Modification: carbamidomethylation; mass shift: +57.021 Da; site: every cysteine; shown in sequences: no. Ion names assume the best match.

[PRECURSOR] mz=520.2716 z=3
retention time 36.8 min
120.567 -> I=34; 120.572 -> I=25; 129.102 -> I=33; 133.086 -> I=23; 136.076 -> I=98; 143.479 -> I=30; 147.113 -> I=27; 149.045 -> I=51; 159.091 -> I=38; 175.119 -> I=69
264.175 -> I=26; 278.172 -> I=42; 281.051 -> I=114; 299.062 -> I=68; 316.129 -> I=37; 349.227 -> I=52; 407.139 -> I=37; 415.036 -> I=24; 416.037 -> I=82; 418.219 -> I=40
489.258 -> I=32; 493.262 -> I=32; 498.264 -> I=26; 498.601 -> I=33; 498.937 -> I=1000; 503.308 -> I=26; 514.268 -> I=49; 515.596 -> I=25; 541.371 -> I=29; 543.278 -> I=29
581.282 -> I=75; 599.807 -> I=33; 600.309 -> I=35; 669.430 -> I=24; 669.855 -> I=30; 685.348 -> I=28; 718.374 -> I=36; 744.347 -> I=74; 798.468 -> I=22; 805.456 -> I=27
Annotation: 175.119 -> y1 +R, 418.219 -> y3 +GW, 581.282 -> y4 +Y, 744.347 -> y5 +Y, 278.172 -> b4++, 599.807 -> b9++, 685.348 -> b5-NH3, 498.937 -> precursor-CH4SO+++, 514.268 -> precursor-H2O+++, 136.076 -> Y immonium, 159.091 -> W immonium, 600.309 -> b9++ isotope
Best hit: RRLEM[Oxidation]IYYGWR
Reliability: 99%
Precursor error: +3.5 ppm | Intensity explained: 60% | Protein: Zinc finger protein sdc-3 (sdc-3, P34706) | Position in protein: 1980-1990 | Observed mass: 1557.793 Da | Order taken from the database: R1-E4, M5-I6

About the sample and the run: Organism of origin: Caenorhabditis elegans. The sample: treatment: BS3 cross-linking; dose: 0.5 mM BS3; extract: in-gel trypsin digest of cross-linked bands. Digestion of the proteins employed trypsin. The measurements were made on Orbitrap Ascend.